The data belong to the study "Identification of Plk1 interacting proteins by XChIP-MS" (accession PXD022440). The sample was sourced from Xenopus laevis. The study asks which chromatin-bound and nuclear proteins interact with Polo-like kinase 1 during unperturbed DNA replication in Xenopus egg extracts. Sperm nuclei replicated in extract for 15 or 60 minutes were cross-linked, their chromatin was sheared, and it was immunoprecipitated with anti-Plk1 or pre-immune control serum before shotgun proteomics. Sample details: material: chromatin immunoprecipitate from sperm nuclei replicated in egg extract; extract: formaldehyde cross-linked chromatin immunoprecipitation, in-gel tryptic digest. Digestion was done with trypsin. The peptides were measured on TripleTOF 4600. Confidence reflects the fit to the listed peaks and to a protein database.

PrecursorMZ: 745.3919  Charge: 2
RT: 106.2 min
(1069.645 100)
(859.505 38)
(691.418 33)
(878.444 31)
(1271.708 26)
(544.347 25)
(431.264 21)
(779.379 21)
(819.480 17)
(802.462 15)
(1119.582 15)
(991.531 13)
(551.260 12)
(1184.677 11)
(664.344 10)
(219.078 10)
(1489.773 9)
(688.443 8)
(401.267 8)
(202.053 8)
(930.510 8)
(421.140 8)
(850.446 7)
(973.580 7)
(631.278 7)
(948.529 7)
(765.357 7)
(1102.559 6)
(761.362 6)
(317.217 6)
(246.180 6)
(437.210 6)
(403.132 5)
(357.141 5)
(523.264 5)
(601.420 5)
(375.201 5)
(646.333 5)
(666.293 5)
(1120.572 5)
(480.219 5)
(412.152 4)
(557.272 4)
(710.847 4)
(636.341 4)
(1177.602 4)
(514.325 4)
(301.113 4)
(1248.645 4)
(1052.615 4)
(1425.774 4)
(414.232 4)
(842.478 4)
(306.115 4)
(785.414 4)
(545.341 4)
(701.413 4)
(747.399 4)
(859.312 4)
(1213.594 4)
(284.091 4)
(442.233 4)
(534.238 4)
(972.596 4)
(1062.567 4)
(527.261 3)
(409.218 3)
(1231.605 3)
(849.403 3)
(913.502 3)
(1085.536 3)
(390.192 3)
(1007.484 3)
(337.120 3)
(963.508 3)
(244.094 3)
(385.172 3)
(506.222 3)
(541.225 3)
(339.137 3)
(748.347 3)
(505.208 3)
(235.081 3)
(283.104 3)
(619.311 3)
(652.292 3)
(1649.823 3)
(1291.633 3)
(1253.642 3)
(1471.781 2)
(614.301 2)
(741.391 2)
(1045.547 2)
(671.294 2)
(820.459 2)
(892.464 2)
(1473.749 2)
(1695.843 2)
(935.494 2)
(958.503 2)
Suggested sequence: AM[Oxidation]SDPLGNSSLLLR - 0.99
Molecular formula: C62H108N18O22S; Precursor error: +5.8 ppm; Protein: Very long-chain specific acyl-CoA dehydrogenase, mitochondrial (acadvl.L, A0A1L8H4A9); Species: Xenopus laevis
Annotation: y(10) = 1069.645 | y(8) = 859.505 | y(12) = 1271.708 | y(11) = 1184.677 | b(2) = 219.078 | p = 1489.773 | y(6) = 688.443 | b(4) = 421.140 | b(6) = 631.278 | b(4)-H2O = 403.132 | b(4)-CH4SO = 357.141 | y(12)++ = 636.341 | y(10)-NH3 = 1052.615 | y(8)-NH3 = 842.478 | b(3) = 306.115 | y(9) = 972.596